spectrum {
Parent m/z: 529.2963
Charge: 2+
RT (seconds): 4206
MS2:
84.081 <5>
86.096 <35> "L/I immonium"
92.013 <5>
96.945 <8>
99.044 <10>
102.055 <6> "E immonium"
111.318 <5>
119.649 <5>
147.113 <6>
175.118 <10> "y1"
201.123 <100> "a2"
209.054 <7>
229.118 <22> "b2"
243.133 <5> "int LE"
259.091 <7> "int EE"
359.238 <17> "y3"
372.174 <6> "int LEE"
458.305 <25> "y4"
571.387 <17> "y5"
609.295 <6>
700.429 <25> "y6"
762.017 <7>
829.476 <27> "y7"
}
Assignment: DLEEIVLAR (secure)
Mods: none; Chemical formula: C46H80N12O16; Precursor mass error: -3.3 ppm; Explained intensity: 82%; Bonds covered: 6 of 8; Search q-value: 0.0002; Protein: Formyltetrahydrofolate deformylase (purU, A0A0K2G6V3); Protein positions: 260-268; Taxon: Nitrospira moscoviensis; Precursor neutral mass: 1056.578 Da; Residues whose order the peaks leave open: D1-L2, L7-A8

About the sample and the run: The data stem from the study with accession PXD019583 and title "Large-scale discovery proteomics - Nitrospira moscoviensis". In terms of species, the sample is from Nitrospira moscoviensis. Experimental condition: run type: fraction series; strain: M-1; genome: NZ_CP011801.1; material: cells; medium: NOB mineral salts medium with nitrite; setting: membrane bioreactor, steady state; extract: soluble protein fraction, high pH reversed-phase fractionated; fraction: high pH fraction 2. Enzyme used for proteolysis: trypsin. MS instrument: Q Exactive.